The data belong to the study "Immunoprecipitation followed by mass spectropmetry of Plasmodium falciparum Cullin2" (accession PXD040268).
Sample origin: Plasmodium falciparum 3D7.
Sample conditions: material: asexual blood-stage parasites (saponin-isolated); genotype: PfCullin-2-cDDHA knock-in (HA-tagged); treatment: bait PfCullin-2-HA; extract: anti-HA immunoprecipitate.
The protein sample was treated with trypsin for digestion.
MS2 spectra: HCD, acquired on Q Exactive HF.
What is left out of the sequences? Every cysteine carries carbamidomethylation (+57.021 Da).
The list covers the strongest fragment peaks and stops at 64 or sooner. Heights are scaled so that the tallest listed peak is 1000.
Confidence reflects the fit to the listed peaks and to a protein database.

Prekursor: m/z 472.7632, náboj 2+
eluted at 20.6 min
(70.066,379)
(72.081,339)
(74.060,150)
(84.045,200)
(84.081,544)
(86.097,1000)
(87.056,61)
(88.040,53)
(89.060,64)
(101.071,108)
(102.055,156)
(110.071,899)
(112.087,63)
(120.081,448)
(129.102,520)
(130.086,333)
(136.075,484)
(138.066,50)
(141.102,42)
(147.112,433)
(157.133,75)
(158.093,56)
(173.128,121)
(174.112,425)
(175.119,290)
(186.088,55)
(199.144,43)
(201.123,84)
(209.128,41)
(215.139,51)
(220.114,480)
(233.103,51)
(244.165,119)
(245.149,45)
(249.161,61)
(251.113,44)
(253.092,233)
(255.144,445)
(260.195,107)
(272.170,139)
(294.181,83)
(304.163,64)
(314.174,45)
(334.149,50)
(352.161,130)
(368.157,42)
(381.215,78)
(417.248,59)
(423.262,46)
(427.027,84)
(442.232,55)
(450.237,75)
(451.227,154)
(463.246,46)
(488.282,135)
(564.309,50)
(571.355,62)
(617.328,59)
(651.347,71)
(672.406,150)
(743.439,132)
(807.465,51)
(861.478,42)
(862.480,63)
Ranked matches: {"HDVVLSFK": "99%"}
Modifications: none | Theoretical neutral mass: 943.5127 Da | Error: -0.9 ppm | Intensity explained: 49% | Cleavages seen: 7 of 7 | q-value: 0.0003 | From protein: Exported protein 3 (PF3D7_1024800, Q8IJF6) | Protein positions: 1439-1446 | Organism: Plasmodium falciparum | Order taken from the database: none
Peaks accounted for:
  72.081 V immonium
  84.081 K-NH3 immonium
  86.097 L/I immonium
  88.040 D immonium
  110.071 H immonium
  120.081 F immonium
  129.102 y1-H2O
  130.086 y1-NH3
  147.112 y1
  253.092 b2
  294.181 y2
  334.149 b3-H2O
  352.161 b3
  381.215 y3
  451.227 b4
  564.309 b5
  651.347 b6
  807.465 y7